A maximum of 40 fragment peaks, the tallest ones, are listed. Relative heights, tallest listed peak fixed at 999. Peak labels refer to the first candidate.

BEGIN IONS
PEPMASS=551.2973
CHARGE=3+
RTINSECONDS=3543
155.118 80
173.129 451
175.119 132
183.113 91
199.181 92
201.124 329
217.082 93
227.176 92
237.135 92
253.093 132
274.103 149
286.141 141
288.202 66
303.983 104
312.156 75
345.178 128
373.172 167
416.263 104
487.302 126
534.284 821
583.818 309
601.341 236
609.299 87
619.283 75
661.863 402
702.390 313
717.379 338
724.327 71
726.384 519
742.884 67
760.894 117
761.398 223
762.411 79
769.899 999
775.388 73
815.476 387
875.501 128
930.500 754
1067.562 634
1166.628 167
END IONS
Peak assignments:
  175.119 y1 +R
  288.202 y2 +I
  416.263 y3 +Q
  487.302 y4 +A
  601.341 y5 +N
  702.390 y6 +T
  815.476 y7 +L
  930.500 y8 +D
  1067.562 y9 +H
  534.284 y9++
  1166.628 y10 +V
  583.818 y10++
  661.863 y12++ +GV
  726.384 y13++ +E
  769.899 y14++ +S
  201.124 b2 +LS
  717.379 y13-H2O++
  760.894 y14-H2O++
  183.113 b2-H2O
  312.156 b3-H2O
  173.129 a2
  217.082 int. SE
  237.135 int. VH
  253.093 int. HD
  274.103 int. SEG
  286.141 int. EGV
  373.172 int. SEGV
Candidate peptides:
1) LSEGVVHDLTNAQIR (confidence 99%)
Modified residues: none
Calculated monoisotopic mass: 1650.8689 Da
Cleavages seen: 13 of 14
Protein match: P-type phospholipid transporter (abca4b, F1R045)
Order taken from the database: G4-V5

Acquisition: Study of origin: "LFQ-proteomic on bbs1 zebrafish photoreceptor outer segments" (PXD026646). Sample: Danio rerio. Experimental condition: material: photoreceptor outer segments (retina); genotype: wild type sibling; time: adult, 5 months; extract: sucrose gradient enriched outer segments. The protein sample was treated with trypsin for digestion. For these measurements the instrument was Q Exactive HF and fragmentation was done by HCD.